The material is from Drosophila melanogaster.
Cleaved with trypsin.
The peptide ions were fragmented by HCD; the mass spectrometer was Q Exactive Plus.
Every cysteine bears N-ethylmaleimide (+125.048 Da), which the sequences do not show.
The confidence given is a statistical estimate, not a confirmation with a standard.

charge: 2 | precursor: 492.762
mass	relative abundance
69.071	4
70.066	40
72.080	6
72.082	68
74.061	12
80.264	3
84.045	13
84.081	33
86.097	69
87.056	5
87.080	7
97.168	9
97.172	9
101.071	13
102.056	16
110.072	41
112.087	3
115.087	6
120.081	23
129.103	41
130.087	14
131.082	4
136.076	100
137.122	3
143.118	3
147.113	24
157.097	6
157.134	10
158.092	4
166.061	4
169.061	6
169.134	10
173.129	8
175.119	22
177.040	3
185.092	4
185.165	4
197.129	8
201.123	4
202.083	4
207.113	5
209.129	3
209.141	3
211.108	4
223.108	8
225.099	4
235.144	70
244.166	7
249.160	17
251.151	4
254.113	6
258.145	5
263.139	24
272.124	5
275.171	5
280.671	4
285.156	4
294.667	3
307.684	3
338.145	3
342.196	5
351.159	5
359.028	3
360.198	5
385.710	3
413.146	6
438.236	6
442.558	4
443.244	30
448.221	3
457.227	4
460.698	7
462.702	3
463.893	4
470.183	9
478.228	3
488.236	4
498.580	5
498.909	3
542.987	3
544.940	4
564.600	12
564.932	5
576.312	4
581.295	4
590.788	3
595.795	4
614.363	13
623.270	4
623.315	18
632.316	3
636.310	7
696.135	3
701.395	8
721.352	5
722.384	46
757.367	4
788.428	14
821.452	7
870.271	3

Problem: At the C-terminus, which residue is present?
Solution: K, that is, lysine.

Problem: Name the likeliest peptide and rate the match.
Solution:
* YVVGQYQK 0.99

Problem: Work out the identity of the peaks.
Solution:
72.082 imm V
84.045 imm Q-NH3
84.081 imm K-NH3
101.071 imm Q
129.103 y1-H2O
130.087 y1-NH3
136.076 imm Y
147.113 y1
235.144 a2
258.145 y2-NH3
263.139 b2
275.171 y2
285.156 internal-VGQ
438.236 y3
448.221 internal-VGQY
623.315 y5
722.384 y6
821.452 y7

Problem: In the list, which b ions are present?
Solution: b2.

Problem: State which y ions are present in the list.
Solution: y1, y2, y3, y5, y6 and y7.

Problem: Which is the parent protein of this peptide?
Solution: Ubiquitin carboxyl-terminal hydrolase (Usp8, Q8MQX4), residues 636 to 643 (other genes whose proteins hold it: 1).

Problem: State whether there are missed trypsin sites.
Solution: No.